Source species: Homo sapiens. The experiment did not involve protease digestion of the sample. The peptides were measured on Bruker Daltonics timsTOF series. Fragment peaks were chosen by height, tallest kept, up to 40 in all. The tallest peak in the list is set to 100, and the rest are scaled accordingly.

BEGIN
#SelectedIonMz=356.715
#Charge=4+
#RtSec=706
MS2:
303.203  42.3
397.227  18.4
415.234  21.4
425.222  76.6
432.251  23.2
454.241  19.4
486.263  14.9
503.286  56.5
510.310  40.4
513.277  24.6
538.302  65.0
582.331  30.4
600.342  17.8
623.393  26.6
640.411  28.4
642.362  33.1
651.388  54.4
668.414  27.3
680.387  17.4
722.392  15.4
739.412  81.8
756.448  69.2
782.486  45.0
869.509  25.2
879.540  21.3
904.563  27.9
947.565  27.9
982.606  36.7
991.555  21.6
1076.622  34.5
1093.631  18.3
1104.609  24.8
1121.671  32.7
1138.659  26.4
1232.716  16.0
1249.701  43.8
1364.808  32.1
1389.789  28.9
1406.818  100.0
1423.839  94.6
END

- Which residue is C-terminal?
  Arginine, i.e. R.

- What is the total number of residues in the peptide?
  It has 11 residues.

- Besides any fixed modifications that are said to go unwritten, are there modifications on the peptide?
  Modified: yes (acetylation on the N-terminus).

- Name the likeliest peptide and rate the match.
  * [Acetyl]-SRRLLPRAEKR | 99%

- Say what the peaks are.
  1423.839 = precursor, 739.412 = y6-NH3, 425.222 = b3-NH3, 756.448 = y6, 538.302 = b4-NH3, 503.286 = y4, 651.388 = b5-NH3, 1249.701 = b10, 303.203 = y2, 982.606 = y8, 642.362 = y5-NH3, 1121.671 = b9, 582.331 = internal PRAEK, 640.411 = a5, 904.563 = b7-NH3, 668.414 = b5, 1138.659 = y9, 869.509 = y7, 1104.609 = b9-NH3, 432.251 = y3, 415.234 = y3-NH3, 454.241 = internal PRAE, 1093.631 = a9, 1232.716 = b10-NH3, 486.263 = y4-NH3